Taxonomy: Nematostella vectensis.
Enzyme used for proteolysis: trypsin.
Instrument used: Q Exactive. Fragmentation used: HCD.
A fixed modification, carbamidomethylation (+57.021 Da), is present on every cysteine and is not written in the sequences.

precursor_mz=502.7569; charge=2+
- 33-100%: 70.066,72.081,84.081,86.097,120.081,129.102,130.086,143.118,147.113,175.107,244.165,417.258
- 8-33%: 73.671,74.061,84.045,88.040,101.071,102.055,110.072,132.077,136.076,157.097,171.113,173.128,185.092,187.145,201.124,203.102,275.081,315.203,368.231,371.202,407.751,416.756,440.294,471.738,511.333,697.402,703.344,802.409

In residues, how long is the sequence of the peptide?
Length: 9 residues.

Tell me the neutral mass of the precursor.
1003.499 Da [(m/z − 1.00728) × 2].

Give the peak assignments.
147.11 is y1 +K, 244.17 is y2 +P, 315.20 is y3 +A, 703.34 is y6 +CDI, 802.41 is y7 +V, 203.10 is b2 +TT, 129.10 is y1-H2O, 130.09 is y1-NH3, 185.09 is b2-H2O, 74.06 is a1, 175.11 is a2, 173.13 is int. TV-CO, 201.12 is int. TV, 70.07 is immonium P, 72.08 is immonium V, 84.08 is immonium K-NH3, 86.10 is immonium L/I, 88.04 is immonium D

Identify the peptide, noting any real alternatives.
TTVCDIAPK
Confidence: 99%